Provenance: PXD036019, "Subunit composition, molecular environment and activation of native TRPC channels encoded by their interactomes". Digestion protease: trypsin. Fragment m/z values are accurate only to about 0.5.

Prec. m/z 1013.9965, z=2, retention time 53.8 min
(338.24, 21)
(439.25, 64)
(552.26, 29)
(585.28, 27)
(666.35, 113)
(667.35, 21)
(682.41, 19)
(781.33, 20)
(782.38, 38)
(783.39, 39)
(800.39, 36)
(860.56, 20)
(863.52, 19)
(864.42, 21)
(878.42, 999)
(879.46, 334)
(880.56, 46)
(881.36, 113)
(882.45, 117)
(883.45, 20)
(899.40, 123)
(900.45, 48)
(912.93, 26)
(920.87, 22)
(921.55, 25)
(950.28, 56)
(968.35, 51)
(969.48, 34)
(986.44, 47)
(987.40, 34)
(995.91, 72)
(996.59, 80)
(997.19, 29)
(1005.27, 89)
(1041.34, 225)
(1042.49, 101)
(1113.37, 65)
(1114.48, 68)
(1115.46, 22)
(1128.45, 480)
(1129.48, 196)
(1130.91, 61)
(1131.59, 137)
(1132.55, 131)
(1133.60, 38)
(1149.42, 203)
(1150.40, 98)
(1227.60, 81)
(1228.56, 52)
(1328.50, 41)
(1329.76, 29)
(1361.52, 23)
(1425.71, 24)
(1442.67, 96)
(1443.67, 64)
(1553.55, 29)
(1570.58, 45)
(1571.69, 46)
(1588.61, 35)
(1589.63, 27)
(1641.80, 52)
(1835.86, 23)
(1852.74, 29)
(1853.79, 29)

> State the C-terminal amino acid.
Arginine, symbol R.

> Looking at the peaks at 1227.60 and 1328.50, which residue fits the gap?
A gap of 100.90 fits threonine (T), residue mass 101.05.

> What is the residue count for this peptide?
Residues: 19.

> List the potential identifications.
VSGAAAQNTVSYPDNLTYR (prob. 99%)

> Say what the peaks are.
338.24 y2+ +YR, 552.26 y4+ +LT, 666.35 y5+ +N, 781.33 y6+ +D, 878.42 y7+ +P, 1041.34 y8+ +Y, 1128.45 y9+ +S, 1227.60 y10+ +V, 1328.50 y11+ +T, 1442.67 y12+ +N, 1641.80 y14+ +AQ, 920.87 y17++ +GAA, 585.28 b7+, 800.39 b9+ +NT, 899.40 b10+ +V, 986.44 b11+ +S, 1149.42 b12+ +Y, 1361.52 b14+ +PD, 1588.61 b16+ +NL, 1852.74 b18+ +TY, 1425.71 y12-NH3+, 682.41 b8-NH3+, 782.38 b9-H2O+, 783.39 b9-NH3+, 881.36 b10-H2O+, 882.45 b10-NH3+, 1131.59 b12-H2O+, 1835.86 b18-NH3+, 1005.27 prec-H2O++, 667.35 y5+ isotope, 879.46 y7+ isotope, 883.45 b10-NH3+ isotope, 900.45 b10+ isotope, 987.40 b11+ isotope, 1042.49 y8+ isotope, 1129.48 y9+ isotope, 1150.40 b12+ isotope, 1443.67 y12+ isotope, 1589.63 b16+ isotope, 1853.79 b18+ isotope

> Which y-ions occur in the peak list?
y2, y4, y5, y6, y7, y8, y9, y10, y11, y12, y14 and y17.

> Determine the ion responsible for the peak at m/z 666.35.
What appears at m/z 666.35 is y5+, namely the last 5 residues (NLTYR), charge 1+.